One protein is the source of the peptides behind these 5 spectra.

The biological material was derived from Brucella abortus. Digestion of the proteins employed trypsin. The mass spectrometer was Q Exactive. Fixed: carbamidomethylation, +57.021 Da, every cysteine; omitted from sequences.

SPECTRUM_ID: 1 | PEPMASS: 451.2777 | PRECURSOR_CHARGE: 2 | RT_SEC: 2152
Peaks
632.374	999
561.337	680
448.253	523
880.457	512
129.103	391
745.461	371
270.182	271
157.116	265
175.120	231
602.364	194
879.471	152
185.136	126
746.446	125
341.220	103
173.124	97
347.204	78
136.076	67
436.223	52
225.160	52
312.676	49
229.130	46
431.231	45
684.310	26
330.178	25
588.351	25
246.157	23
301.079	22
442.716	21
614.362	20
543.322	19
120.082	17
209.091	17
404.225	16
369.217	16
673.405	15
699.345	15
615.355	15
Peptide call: GVIAITTAR
P(correct): 0.99
Other contenders: none
Peak assignments: a2 129.103, y1 175.120, y2-NH3 229.130, y2 246.157, b3 270.182, y3-NH3 330.178, b4 341.220, y3 347.204, y4 448.253, y5-H2O 543.322, y5 561.337, y6-H2O 614.362, y6 632.374, y7 745.461

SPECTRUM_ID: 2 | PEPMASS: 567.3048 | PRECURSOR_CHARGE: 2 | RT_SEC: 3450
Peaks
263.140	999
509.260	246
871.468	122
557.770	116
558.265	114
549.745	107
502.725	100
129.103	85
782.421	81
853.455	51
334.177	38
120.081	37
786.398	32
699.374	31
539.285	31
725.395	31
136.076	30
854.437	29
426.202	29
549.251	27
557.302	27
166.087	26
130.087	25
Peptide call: KWLEAATAPF
P(correct): 0.99
Other contenders: none
Peak assignments: immonium F 120.081, y1 166.087, y2 263.140, y3 334.177, b4 557.302, b6 699.374, b7-H2O 782.421, b8-H2O 853.455, b8-NH3 854.437, b8 871.468

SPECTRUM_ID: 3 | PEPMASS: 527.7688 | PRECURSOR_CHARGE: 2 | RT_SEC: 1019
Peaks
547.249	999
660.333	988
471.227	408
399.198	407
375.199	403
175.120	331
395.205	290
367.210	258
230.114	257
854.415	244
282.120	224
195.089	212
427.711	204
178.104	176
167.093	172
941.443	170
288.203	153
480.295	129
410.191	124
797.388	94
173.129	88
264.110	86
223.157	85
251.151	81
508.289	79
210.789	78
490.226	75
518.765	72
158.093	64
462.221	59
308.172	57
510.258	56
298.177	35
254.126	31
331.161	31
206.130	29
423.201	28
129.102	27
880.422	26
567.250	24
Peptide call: LSGHLGDAER
P(correct): 0.99
Other contenders: none
Peak assignments: y1-NH3 158.093, int GH-CO 167.093, a2 173.129, y1 175.120, int GH 195.089, int HL-CO 223.157, int HL 251.151, int SGH-H2O 264.110, int SGH 282.120, int GHL 308.172, a4 367.210, y3 375.199, b4 395.205, y7 2+ 399.198, int HLGD 423.201, y8 2+ 427.711, y9-H2O 2+ 462.221, y9 2+ 471.227, a5 480.295, y4 490.226, b5 508.289, precursor-H2O 2+ 518.765, y5 547.249, y6 660.333, y7 797.388, y8 854.415, b9 880.422, y9 941.443

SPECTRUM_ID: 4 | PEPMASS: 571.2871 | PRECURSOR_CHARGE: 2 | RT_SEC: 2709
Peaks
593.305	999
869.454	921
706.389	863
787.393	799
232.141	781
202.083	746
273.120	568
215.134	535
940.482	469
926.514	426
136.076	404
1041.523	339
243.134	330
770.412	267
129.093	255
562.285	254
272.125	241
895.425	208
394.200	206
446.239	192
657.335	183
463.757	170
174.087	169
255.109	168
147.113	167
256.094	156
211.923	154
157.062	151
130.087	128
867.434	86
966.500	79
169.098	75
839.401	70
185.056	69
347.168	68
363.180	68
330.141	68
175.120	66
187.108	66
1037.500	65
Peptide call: NSAYIFVDGR
P(correct): 0.99
Other contenders: none
Peak assignments: immonium Y 136.076, a2 174.087, y1 175.120, b2-NH3 185.056, b2 202.083, y2 232.141, b3-H2O 255.109, b3-NH3 256.094, int VDG 272.125, b3 273.120, y3-NH3 330.141, y3 347.168, y4 446.239, precursor-H2O 2+ 562.285, y5 593.305, y6 706.389, y7 869.454, y8 940.482

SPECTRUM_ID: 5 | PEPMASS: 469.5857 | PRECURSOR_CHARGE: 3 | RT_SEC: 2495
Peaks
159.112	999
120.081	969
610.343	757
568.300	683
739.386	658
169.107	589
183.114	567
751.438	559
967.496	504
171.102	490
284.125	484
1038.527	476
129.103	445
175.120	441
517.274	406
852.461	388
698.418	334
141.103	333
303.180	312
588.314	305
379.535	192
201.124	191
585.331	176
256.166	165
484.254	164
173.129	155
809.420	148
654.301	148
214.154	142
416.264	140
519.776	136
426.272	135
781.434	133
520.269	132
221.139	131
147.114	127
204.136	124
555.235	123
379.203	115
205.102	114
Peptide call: LSAPADLEGHLGAR
P(correct): 0.99
Other contenders: none
Peak assignments: a2 173.129, y1 175.120, b2-H2O 183.114, b2 201.124, int PAD 284.125, y3 303.180, y11 3+ 379.203, y4 416.264, y9 2+ 484.254, y10 2+ 519.776, y11 2+ 568.300, y6 610.343, y7 739.386, y8 852.461, y9 967.496, y10 1038.527

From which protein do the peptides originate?
Aminopeptidase P (BruAb1_1413, Q57C91).

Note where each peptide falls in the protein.
NSAYIFVDGR (72-81), LSAPADLEGHLGAR (258-271), GVIAITTAR (446-454), LSGHLGDAER (589-598), KWLEAATAPF (599-608).

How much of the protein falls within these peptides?
53/608 residues (9%).